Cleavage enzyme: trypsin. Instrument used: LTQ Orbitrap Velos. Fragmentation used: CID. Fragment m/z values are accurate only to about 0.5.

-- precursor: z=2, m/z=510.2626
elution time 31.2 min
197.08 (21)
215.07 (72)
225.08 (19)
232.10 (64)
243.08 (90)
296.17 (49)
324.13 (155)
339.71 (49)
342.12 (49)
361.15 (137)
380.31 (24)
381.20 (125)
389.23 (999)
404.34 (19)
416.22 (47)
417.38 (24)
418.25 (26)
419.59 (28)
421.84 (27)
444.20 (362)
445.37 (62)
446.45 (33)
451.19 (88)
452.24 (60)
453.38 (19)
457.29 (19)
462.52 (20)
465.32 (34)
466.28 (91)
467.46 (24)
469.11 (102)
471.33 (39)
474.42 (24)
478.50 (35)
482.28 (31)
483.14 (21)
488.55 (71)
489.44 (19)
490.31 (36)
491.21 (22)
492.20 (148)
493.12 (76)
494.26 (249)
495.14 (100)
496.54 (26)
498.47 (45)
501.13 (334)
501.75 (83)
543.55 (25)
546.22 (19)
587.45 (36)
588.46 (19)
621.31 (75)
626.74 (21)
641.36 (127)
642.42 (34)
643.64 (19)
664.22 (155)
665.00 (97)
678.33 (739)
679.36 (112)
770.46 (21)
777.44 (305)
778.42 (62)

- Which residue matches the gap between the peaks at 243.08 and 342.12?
  It works out to 99.04, which fits valine (V) (residue mass 99.07).

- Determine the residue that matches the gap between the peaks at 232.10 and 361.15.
  For a gap of 129.05, the match is glutamate (E), with residue mass 129.04.

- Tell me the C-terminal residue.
  The residue is arginine (R).

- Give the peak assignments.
  389.23 = y7++ | 678.33 = y6 | 501.13 = prec-H2O++ | 777.44 = y7 | 494.26 = b5-H2O | 324.13 = b3-H2O | 361.15 = y3 | 641.36 = b6-H2O | 381.20 = b4-H2O | 679.36 = y6 M+1 | 495.14 = b5-H2O M+1 | 243.08 = b2 | 621.31 = y5 | 232.10 = y2 | 778.42 = y7 M+1 | 342.12 = b3 | 642.42 = b6-H2O M+1 | 770.46 = b7-H2O | 225.08 = b2-H2O

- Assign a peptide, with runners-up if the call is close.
  #1 EIVGLM[Oxidation]EGR, 0.99